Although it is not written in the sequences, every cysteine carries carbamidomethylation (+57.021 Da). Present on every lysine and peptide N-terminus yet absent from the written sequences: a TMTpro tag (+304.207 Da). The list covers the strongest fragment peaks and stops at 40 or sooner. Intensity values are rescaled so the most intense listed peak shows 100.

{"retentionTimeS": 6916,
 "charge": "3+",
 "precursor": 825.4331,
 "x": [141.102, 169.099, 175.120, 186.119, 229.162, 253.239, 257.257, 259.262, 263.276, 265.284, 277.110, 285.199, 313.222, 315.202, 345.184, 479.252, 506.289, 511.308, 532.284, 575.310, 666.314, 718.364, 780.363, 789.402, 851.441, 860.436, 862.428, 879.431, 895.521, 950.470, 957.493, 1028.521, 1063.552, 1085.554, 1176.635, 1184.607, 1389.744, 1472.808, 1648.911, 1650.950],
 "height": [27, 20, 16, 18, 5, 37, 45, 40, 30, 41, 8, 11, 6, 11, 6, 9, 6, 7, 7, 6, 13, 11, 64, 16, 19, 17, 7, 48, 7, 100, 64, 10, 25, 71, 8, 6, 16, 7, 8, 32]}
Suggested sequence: SNCNVAIINVGAPAAGMNAAVR (high)
Formula: C97[13C]7H177N31[15N]2O32S2 | Precursor mass error: -3.2 ppm | Order taken from the database: S1-N2, G16-V21
Interpreted peaks: 175.120 y1, 718.364 y7, 789.402 y8, 860.436 y9, 957.493 y10, 479.252 y10++, 1028.521 y11, 1085.554 y12, 1184.607 y13, 506.289 b2, 666.314 b3, 780.363 b4, 879.431 b5, 950.470 b6, 1063.552 b7, 1176.635 b8, 1389.744 b10, 851.441 a5, 141.102 int AP-CO, 169.099 int AP

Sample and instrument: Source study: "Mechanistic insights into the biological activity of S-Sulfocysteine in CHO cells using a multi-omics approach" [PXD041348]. Source species: Cricetulus griseus. Experimental condition: run type: fraction series; strain: CHO-K1 GS; material: cells; extract: tryptic peptides, high pH reversed-phase fraction; fraction: fraction 4. Protein digestion was performed with trypsin. MS used: timsTOF Pro.